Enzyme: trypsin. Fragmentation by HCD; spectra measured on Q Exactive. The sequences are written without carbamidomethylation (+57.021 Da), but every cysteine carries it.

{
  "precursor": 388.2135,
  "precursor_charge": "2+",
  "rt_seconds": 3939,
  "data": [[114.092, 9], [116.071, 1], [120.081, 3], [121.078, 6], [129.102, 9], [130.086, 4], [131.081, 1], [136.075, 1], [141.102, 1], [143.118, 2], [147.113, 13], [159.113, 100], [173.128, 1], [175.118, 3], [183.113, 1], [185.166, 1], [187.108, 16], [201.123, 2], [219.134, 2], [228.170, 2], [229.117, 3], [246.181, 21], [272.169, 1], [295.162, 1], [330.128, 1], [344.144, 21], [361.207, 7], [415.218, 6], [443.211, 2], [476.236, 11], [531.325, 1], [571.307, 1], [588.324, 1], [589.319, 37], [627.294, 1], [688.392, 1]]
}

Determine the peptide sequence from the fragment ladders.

Precursor record: m/z 388.2135 | charge 2+ | neutral mass 774.412 Da.

Start at 19.018 (water plus a proton) and follow the y series from the C-terminus:
y1 147.113: +128.095 = K
y2 246.181: +99.068 = V
y3 361.207: +115.026 = D
y4 476.236: +115.029 = D
y5 589.319: +113.083 = L/I
y6 688.392: +99.073 = V
Gap from the last y ion to MH+: 87.03 = S

The b ladder begins at 1.007 (a proton) and is read from the N-terminus:
b2 187.108: +186.101 = maybe S + V; order not shown
b4 415.218: +228.110 = maybe D + L/I, or E + V, or M + P; order not shown
From the final b ion to the whole peptide (MH+ minus water): 342.19 = maybe R + W; order not shown

Match = SVIDDVK, mass (calc.) = 774.412 Da. The masses do not tell L from I, so that choice is not read from the ladders.

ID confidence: secure, 99%
Assigned peaks: 129.102 is y1-H2O; 130.086 is y1-NH3; 147.113 is y1; 159.113 is a2; 187.108 is b2; 201.123 is int. ID-CO; 228.170 is y2-H2O; 229.117 is int. ID; 246.181 is y2; 295.162 is y5 2+; 330.128 is int. DDV; 344.144 is int. IDD; 361.207 is y3; 415.218 is b4; 443.211 is int. VIDD; 476.236 is y4; 571.307 is y5-H2O; 589.319 is y5; 688.392 is y6